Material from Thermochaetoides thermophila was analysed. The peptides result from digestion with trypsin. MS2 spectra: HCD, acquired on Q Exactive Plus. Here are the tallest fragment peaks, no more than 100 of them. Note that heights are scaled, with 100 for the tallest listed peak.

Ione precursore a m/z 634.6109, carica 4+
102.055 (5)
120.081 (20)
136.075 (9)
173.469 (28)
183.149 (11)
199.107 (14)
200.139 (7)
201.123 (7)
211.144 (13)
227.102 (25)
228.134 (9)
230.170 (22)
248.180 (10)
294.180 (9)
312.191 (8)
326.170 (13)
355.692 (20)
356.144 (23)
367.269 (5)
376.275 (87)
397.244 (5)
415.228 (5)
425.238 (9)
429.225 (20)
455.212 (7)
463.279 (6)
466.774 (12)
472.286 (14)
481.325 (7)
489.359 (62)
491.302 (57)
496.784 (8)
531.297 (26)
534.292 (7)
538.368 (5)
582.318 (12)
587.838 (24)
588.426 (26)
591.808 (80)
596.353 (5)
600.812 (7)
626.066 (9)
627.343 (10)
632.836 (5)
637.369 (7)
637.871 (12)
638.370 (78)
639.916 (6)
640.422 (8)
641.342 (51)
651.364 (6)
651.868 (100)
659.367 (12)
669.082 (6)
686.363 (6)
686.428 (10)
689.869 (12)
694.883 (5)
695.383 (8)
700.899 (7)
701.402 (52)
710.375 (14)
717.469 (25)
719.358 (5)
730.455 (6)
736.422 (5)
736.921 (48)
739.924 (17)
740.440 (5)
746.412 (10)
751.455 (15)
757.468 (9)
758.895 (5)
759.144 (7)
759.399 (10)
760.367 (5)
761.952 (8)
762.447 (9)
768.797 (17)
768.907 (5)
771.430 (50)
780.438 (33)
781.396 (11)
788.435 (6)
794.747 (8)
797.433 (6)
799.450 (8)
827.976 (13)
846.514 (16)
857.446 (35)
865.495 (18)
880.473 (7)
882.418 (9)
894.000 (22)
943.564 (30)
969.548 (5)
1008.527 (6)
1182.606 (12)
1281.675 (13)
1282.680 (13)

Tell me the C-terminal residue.
Lysine, i.e. K.

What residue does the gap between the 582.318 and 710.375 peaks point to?
The separation is 128.057, consistent with glutamine (Q) at residue mass 128.059.

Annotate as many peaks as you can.
y1 376.28 | b9++ 591.81 | y2 489.36 | b10++ 641.34 | b6 857.45 | y6 943.56 | y3 588.43 | y4 717.47 | int(PEE) 356.14 | intact tag 230.17 | imm. F 120.08 | b5++ 355.69 | b6++ 429.23 | y5 846.51 | y6++ 472.29 | b5 710.38 | b10 M+1 1282.68 | b10 1281.68 | int(PID) 326.17 | b4 582.32 | b9 1182.61 | b11++ 689.87 | b12++ 746.41 | int(PIDV) 425.24 | int(PLT-H2O) 294.18 | int(PLT) 312.19 | b8++ 534.29 | int(PEEV) 455.21 | y6-H2O++ 463.28 | imm. E 102.06

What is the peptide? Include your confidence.
[TMT6plex]-TGGHQFPIDVPLTPEEVLK[TMT6plex] (prob. 99%)